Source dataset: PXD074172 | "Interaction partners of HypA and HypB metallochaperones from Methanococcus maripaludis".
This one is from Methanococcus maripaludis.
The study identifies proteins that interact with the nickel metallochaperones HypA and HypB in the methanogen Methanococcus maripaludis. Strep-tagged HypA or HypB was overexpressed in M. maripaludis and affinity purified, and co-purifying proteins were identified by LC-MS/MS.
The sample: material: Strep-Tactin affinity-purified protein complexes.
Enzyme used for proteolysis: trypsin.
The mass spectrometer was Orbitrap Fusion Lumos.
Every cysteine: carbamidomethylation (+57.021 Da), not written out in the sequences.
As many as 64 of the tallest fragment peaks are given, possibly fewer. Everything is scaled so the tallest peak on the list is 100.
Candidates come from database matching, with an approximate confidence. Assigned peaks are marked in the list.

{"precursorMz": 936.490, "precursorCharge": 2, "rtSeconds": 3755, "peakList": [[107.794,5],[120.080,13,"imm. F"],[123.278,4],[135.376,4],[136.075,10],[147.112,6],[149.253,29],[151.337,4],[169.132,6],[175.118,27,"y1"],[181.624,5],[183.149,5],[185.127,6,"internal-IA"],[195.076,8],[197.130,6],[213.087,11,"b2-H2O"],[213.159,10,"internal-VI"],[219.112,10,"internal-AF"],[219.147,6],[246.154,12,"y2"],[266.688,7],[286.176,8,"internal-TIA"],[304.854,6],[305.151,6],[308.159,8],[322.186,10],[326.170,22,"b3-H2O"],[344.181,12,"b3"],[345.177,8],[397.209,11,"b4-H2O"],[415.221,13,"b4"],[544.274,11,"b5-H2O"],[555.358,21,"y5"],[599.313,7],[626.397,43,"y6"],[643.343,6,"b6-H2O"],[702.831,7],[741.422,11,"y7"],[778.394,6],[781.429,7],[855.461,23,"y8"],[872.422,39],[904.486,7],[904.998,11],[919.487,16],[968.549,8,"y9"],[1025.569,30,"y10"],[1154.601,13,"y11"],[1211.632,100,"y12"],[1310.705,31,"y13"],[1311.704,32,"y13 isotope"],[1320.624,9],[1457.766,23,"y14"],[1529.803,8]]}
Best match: ETIAFVGEGINDAPVIAR
Match probability: 99%
PTMs: none
Monoisotopic mass: 1870.9789 Da
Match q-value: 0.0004
Order not shown by the fragments: E1-I3, P14-I16